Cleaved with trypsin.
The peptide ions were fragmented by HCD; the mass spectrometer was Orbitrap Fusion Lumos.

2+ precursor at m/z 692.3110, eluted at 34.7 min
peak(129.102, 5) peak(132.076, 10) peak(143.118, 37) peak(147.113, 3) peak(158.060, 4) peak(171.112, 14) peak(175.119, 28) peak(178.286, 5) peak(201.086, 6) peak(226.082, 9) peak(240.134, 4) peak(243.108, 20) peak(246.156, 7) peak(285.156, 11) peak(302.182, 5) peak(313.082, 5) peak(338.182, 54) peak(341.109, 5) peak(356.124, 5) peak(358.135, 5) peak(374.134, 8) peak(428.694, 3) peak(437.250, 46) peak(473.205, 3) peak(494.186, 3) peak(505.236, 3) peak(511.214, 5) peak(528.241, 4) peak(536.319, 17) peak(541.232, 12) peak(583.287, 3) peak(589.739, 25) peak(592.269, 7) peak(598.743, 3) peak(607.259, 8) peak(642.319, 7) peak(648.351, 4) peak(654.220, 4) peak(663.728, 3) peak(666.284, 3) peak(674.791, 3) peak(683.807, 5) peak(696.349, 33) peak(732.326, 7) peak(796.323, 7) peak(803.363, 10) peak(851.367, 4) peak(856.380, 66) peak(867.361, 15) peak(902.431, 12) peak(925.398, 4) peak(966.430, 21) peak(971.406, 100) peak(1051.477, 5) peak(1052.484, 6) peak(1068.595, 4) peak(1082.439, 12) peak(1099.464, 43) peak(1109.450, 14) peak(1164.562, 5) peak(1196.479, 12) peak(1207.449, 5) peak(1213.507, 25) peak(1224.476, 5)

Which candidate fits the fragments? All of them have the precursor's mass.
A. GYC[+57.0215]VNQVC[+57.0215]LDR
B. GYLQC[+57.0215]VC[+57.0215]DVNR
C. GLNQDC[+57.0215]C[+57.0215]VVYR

Result: C, GLNQDC[+57.0215]C[+57.0215]VVYR.

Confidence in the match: near certain
Peaks accounted for: 143.118 -> a2, 171.112 -> b2, 175.119 -> y1, 243.108 -> int(NQ), 285.156 -> b3, 338.182 -> y2, 358.135 -> int(NQD), 428.694 -> y6++, 437.250 -> y3, 511.214 -> b5-NH3, 528.241 -> b5, 536.319 -> y4, 541.232 -> y8-H2O++, 598.743 -> y9-NH3++, 607.259 -> y9++, 696.349 -> y5, 856.380 -> y6, 971.406 -> y7, 1082.439 -> y8-NH3, 1099.464 -> y8, 1196.479 -> y9-NH3, 1213.507 -> y9